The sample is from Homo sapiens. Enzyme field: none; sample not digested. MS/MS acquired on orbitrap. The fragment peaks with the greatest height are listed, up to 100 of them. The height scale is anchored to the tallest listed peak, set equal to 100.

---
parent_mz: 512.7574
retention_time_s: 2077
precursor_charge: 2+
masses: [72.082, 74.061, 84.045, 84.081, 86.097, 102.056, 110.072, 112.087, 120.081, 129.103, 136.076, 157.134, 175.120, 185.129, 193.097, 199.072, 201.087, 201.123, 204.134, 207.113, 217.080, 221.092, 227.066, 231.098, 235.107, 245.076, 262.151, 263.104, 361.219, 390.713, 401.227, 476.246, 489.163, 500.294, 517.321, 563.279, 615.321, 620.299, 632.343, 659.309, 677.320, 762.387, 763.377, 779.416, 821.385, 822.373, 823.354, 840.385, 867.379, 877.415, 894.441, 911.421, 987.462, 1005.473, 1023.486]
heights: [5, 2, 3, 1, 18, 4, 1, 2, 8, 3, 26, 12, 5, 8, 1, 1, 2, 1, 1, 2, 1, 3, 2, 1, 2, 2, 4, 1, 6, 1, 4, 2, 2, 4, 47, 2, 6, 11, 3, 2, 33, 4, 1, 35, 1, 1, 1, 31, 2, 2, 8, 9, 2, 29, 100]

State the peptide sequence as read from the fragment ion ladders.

Precursor m/z 512.7574, charge 2+, neutral mass 1023.500 Da.

y-ion ladder, read starting at the C-terminus, from H2O plus a proton (19.018):
y1 175.120: +156.102 = R
y2 262.151: +87.031 = S
y3 361.219: +99.068 = V
y4 476.246: +115.027 = D
y5 563.279: +87.033 = S
y6 620.299: +57.020 = G
y7 677.320: +57.021 = G
y8 840.385: +163.065 = Y
y9 911.421: +71.036 = A
The whole peptide (MH+) lies 113.09 above the last y ion, matching L/I

LAYGGSDVSR is the matched peptide, and its calculated mass is 1023.499 Da. Caveat: nothing in these steps tells L from I.

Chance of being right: 99%
Fragment ions:
677.320  y_7
840.385  y_8
136.076  immonium Y
86.097  immonium L/I
157.134  a_2
620.299  y_6
911.421  y_9
185.129  b_2
361.219  y_3
72.082  immonium V
175.120  y_1
262.151  y_2
563.279  y_5
112.087  immonium R-NH3
476.246  y_4
659.309  y_7-H2O
823.354  y_8-NH3
822.373  y_8-H2O